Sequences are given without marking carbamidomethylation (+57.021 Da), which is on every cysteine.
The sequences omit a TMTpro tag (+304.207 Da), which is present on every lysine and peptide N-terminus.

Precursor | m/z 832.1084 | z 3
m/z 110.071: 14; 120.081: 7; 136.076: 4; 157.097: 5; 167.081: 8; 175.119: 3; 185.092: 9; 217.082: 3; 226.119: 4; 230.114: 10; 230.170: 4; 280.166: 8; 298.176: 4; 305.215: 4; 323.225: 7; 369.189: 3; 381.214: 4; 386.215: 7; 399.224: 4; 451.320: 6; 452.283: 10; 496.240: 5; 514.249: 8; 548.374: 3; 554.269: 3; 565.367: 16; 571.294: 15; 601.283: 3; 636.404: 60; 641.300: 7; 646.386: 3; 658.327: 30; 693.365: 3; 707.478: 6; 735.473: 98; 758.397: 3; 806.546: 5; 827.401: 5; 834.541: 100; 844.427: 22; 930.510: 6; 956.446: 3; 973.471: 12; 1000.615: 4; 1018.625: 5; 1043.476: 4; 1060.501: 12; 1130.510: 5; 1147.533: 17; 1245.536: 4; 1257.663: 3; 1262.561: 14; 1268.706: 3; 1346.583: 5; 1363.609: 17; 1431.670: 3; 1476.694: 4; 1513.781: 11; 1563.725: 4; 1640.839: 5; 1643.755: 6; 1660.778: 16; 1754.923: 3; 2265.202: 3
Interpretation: FLAVVPSLTDSSESVSGQRPN
Conf.: confident, 99%
PTMs: only the fixed ones
Molecular formula: C102[13C]7H177N27[15N]2O37
Error: -0.1 ppm
Share of listed intensity explained: 86%
Cleavages seen: 17 of 20
Neutral mass: 2493.303 Da
Annotation: 230.114 = y2, 386.215 = y3, 571.294 = y5, 658.327 = y6, 844.427 = y8, 973.471 = y9, 1060.501 = y10, 1147.533 = y11, 1262.561 = y12, 1363.609 = y13, 1476.694 = y14, 1563.725 = y15, 1660.778 = y16, 452.283 = b1, 565.367 = b2, 636.404 = b3, 735.473 = b4, 834.541 = b5, 1018.625 = b7, 2265.202 = b19, 369.189 = y3-NH3, 554.269 = y5-NH3, 641.300 = y6-NH3, 827.401 = y8-NH3, 956.446 = y9-NH3, 1043.476 = y10-NH3, 1130.510 = y11-NH3, 1245.536 = y12-NH3, 1346.583 = y13-NH3, 1643.755 = y16-NH3, 1000.615 = b7-H2O, 707.478 = a4, 806.546 = a5, 157.097 = int(PS-CO), 167.081 = int(PS-H2O), 185.092 = int(PS), 217.082 = int(TD), 280.166 = int(PSL-H2O), 298.176 = int(PSL), 399.224 = int(PSLT), 514.249 = int(PSLTD), 601.283 = int(PSLTDS), 120.081 = Imm-F, 305.215 = tag ion

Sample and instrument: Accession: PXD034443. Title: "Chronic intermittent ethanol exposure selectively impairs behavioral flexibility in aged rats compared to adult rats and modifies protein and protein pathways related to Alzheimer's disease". Species: Rattus norvegicus. Sample conditions: material: hippocampus; time: young adult (8 weeks old at start); tmt mix: ethanol gavage and water gavage rats; fraction: 13. Enzyme: trypsin. Spectrometer: Q Exactive HF.